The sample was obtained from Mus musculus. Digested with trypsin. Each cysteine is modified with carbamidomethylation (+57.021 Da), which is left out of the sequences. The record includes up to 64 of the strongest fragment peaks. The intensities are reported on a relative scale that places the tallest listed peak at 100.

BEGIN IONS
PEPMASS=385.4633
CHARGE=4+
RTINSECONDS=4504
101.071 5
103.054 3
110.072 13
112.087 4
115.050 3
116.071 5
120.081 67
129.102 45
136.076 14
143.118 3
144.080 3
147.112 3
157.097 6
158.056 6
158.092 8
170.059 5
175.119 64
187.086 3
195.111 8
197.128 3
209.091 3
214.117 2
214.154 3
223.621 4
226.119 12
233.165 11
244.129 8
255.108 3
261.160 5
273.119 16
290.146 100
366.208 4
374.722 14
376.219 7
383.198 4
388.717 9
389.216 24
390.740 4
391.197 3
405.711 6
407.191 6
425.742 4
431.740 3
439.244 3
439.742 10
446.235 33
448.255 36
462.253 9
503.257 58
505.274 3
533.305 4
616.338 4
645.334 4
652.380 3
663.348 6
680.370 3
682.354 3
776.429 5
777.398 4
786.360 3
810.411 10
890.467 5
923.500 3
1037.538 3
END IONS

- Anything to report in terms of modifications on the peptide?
  No reportable modification.

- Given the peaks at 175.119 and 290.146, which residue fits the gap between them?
  The separation is 115.027, consistent with aspartate (D) at residue mass 115.027.

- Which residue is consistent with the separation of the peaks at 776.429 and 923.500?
  The gap comes to 147.071. The residue that fits is phenylalanine (F), residue mass 147.068.

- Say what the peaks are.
  175.119 is y1, 290.146 is y2, 389.216 is y3, 195.111 is y3²⁺, 446.235 is y4, 223.621 is y4²⁺, 503.257 is y5, 616.338 is y6, 244.129 is b2, 407.191 is b3, 663.348 is b5, 776.429 is b6, 388.717 is b6²⁺, 923.500 is b7, 462.253 is b7²⁺, 158.092 is y1-NH3, 273.119 is y2-NH3, 226.119 is b2-H2O, 645.334 is b5-H2O, 115.050 is int GG, 129.102 is int GV-CO, 157.097 is int GV, 214.117 is int GGV, 233.165 is int IF-CO, 261.160 is int IF, 533.305 is int YKQI, 101.071 is Q immonium, 112.087 is R-NH3 immonium, 120.081 is F immonium, 136.076 is Y immonium

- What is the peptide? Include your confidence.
  DKYKQIFLGGVDR
Confidence: almost certain, 98%
Also possible: nothing close

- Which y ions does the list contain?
  y1, y2, y3, y4, y5 and y6.